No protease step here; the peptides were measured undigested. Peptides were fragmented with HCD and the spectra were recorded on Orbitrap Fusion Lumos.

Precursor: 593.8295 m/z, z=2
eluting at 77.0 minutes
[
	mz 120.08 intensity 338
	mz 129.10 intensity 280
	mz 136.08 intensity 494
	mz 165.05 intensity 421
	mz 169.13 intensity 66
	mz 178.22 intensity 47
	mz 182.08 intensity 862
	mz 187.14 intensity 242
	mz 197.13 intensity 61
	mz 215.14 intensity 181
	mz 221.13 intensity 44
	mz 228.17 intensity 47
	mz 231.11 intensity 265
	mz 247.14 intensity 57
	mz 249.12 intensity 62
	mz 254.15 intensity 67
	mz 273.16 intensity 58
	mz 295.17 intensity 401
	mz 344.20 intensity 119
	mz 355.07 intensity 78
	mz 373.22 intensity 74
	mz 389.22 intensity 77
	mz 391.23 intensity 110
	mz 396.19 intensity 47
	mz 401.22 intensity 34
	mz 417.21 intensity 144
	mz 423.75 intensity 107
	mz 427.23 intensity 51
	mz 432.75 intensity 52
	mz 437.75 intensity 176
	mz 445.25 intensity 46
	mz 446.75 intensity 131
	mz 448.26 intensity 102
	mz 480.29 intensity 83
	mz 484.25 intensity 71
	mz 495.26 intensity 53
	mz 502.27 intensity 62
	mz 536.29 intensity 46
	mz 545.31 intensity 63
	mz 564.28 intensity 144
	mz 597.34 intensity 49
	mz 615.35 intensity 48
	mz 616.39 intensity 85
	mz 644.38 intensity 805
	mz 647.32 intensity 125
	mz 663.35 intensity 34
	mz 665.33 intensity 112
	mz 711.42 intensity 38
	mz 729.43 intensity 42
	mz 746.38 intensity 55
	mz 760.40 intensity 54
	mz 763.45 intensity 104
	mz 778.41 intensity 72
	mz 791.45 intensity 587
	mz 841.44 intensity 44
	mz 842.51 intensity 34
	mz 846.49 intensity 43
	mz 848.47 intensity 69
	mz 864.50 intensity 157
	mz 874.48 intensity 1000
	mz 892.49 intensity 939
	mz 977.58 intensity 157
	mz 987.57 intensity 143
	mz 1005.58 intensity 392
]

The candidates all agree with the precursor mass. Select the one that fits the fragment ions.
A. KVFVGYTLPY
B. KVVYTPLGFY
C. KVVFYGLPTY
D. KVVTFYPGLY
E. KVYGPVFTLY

The answer is E, KVYGPVFTLY.

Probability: 99%
Fragment ions:
- b8-H2O, 874.48
- b8, 892.49
- y1, 182.08
- b6, 644.38
- b7, 791.45
- immonium Y, 136.08
- y2, 295.17
- b9, 1005.58
- immonium F, 120.08
- internal FT-H2O, 231.11
- internal TL-CO, 187.14
- internal TL, 215.14
- b8-H2O++, 437.75
- a9, 977.58
- a8, 864.50
- internal VYGP, 417.21
- b9-H2O, 987.57
- b8++, 446.75
- internal PVF, 344.20
- b3, 391.23
- a7, 763.45
- b4, 448.26
- b3-H2O, 373.22
- y7-H2O, 778.41
- internal GPV, 254.15
- internal PV-CO, 169.13
- b5, 545.31
- internal FT, 249.12
- internal PV, 197.13
- b5++, 273.16
- internal VF, 247.14
- b2, 228.17
- internal PVFT, 445.25
- internal FT-CO, 221.13
- internal GPVF, 401.22